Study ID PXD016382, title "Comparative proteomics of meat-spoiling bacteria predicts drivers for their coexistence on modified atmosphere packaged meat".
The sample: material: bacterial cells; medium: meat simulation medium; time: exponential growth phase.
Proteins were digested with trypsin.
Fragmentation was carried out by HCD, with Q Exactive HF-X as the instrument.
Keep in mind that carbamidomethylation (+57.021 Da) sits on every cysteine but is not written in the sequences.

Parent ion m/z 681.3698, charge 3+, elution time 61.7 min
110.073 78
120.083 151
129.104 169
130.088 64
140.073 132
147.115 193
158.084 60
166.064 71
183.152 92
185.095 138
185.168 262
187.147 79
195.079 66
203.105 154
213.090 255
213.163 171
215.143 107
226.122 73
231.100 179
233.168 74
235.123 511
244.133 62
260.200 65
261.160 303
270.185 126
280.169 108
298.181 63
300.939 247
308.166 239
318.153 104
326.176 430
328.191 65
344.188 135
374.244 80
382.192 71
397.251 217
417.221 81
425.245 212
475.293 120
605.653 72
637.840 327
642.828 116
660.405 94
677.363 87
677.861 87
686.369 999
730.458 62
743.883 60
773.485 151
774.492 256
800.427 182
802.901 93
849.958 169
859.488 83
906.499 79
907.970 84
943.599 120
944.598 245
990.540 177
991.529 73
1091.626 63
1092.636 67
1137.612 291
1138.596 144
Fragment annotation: immonium H = 110.073 | immonium F = 120.083 | y1-H2O = 129.104 | y1-NH3 = 130.088 | y1 = 147.115 | int(LV-CO) = 185.168 | int(TL-CO) = 187.147 | a2 = 203.105 | b2-H2O = 213.090 | int(LV) = 213.163 | int(TL) = 215.143 | b2 = 231.100 | int(PH) = 235.123 | y2-NH3 = 244.133 | y2 = 261.160 | b3-H2O = 326.176 | int(VLD) = 328.191 | b3 = 344.188 | y3 = 374.244 | int(PHF) = 382.192 | b4-H2O = 425.245 | y4 = 475.293 | y11++ = 637.840 | y12-H2O++ = 677.363 | y12-NH3++ = 677.861 | y12++ = 686.369 | y7 = 730.458 | y13++ = 743.883 | y14++ = 800.427 | y15++ = 849.958 | y8 = 859.488 | y16++ = 906.499 | y9 = 990.540 | y10 = 1137.612
Ranking:
  ETLVLDPHFMEAALTLNK | 99%
Calculated monoisotopic mass: 2041.0554 Da | Precursor error: +15.7 ppm | Intensity explained: 65% | Bond coverage: 14 of 17 | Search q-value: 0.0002 | Precursor neutral mass: 2041.088 Da
Likely interfering peptide: VGLM(ox)GIIADTILK, 2+, precursor 680.41. Ions: y2 = 260.200 | b3 = 270.185 | b4 = 417.221 | y6 = 660.405 | y7 = 773.485 | y9 = 943.599